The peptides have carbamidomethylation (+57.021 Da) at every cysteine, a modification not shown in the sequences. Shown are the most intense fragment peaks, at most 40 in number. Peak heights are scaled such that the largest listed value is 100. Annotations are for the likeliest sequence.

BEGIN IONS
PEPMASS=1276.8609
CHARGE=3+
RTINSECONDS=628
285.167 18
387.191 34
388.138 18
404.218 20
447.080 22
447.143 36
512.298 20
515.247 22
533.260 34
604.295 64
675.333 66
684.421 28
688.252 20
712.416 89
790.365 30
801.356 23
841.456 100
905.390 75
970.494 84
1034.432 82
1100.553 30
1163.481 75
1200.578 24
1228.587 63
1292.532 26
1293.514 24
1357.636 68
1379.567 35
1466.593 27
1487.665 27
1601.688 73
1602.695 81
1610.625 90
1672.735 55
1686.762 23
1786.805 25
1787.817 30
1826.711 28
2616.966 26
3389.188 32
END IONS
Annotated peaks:
m/z 404.218: y3
m/z 533.260: y4
m/z 604.295: y5
m/z 675.333: y6
m/z 790.365: y7
m/z 905.390: y8
m/z 1034.432: y9
m/z 1163.481: y10
m/z 1292.532: y11
m/z 1379.567: y12
m/z 1466.593: y13
m/z 1610.625: y15
m/z 1826.711: y17
m/z 285.167: b2
m/z 512.298: b5
m/z 712.416: b7
m/z 841.456: b8
m/z 970.494: b9
m/z 1228.587: b11
m/z 1357.636: b12
m/z 1601.688: b14
m/z 801.356: b14 2+
m/z 1672.735: b15
m/z 1786.805: b16
m/z 387.191: y3-NH3
m/z 515.247: y4-H2O
m/z 684.421: a7
m/z 388.138: int EEE
m/z 1602.695: b14 M+1
m/z 1787.817: b16 M+1
Top candidate: RQGGLSLEEEEEEDANSESEGSSSEEEDDAAEQEK [99%]
Mods: none | Intensity explained: 85% | Cleavages seen: 23 of 34 | Taxon: Homo sapiens | Precursor neutral mass: 3827.561 Da

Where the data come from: Taxon: Homo sapiens. Sample details: method: Asp-N digestion; ptm analysed: acetylation. Spectra were acquired by HCD fragmentation.